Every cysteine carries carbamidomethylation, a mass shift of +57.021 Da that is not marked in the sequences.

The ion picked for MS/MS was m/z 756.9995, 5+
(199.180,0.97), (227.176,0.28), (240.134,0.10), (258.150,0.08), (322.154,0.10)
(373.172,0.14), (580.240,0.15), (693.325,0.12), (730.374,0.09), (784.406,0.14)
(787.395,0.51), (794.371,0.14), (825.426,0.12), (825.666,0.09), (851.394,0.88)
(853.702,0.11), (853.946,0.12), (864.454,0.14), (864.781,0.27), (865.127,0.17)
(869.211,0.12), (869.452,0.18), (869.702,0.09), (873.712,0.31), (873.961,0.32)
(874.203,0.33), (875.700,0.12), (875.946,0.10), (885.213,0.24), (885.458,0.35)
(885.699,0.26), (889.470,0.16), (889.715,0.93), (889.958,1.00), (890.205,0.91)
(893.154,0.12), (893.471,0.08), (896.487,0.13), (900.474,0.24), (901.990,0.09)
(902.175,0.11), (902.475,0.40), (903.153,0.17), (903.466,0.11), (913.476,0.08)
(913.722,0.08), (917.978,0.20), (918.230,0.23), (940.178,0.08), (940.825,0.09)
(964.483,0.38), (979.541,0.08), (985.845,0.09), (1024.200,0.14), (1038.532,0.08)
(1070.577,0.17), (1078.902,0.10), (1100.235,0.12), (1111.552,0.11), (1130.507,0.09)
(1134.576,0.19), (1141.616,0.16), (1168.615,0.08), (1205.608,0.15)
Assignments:
199.18 → a2
227.18 → b2
322.15 → y2
373.17 → GSID internal
580.24 → y4
693.33 → y5
730.37 → y6-CH4SO
787.40 → y7-CH4SO
794.37 → y6
851.39 → y7
900.47 → y8-CH4SO
913.48 → b16++
964.48 → y8
1134.58 → y10
1141.62 → y11-CH4SO
1205.61 → y11
Sequences that fit:
- LLGSIDIDHTQYKFGHTKVFFKAGLLGTLEEM(+15.99)R (90%)
Modified residues: oxidation on M32; Calculated mass: 3779.9709 Da; Precursor error: -2.6 ppm; Intensity explained: 32%; Bond coverage: 10 of 32; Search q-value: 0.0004; From protein: Myosin-4 (Myh4, Q5SX39); Species: Mus musculus; Neutral mass: 3779.961 Da

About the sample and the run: The analysed material came from Mus musculus. Sample details: material: tibialis anterior muscle (pooled); extract: diGly (K-ε-GG) ubiquitin remnant peptide enrichment. Proteins were digested with trypsin. Instrument: Orbitrap Fusion Lumos (fragmentation by HCD).